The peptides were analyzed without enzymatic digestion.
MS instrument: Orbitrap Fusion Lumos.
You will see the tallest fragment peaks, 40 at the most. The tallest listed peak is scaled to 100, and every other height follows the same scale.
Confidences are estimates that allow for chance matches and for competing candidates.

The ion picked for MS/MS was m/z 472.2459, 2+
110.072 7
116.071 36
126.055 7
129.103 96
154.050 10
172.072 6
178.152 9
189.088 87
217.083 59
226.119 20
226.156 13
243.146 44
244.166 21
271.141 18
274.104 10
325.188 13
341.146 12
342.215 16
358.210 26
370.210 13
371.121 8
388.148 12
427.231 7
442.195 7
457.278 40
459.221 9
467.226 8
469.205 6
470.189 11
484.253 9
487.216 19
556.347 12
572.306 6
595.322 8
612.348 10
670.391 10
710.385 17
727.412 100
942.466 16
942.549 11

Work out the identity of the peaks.
116.071 is y1 +P; 244.166 is y2 +K; 358.210 is y3 +N; 457.278 is y4 +V; 556.347 is y5 +V; 670.391 is y6 +N; 727.412 is y7 +G; 217.083 is b2 +SE; 274.104 is b3 +G; 388.148 is b4 +N; 487.216 is b5 +V; 226.156 is y2-H2O; 710.385 is y7-NH3; 371.121 is b4-NH3; 469.205 is b5-H2O; 470.189 is b5-NH3; 189.088 is a2; 459.221 is a5; 172.072 is int. GN; 243.146 is int. NK; 271.141 is int. GNV; 342.215 is int. VNK; 370.210 is int. GNVV; 427.231 is int. NVVN

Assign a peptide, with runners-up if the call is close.
SEGNVVNKP
Probability correct: 99%

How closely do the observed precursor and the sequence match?
The expected m/z is 472.2458, making the error +0.2 ppm.

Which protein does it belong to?
GTP-binding protein 1 (GTPBP1, O00178), residues 220 to 228.

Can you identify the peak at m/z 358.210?
The ion y3 gives the peak at m/z 358.210; it corresponds to the last 3 residues (NKP), charge 1+.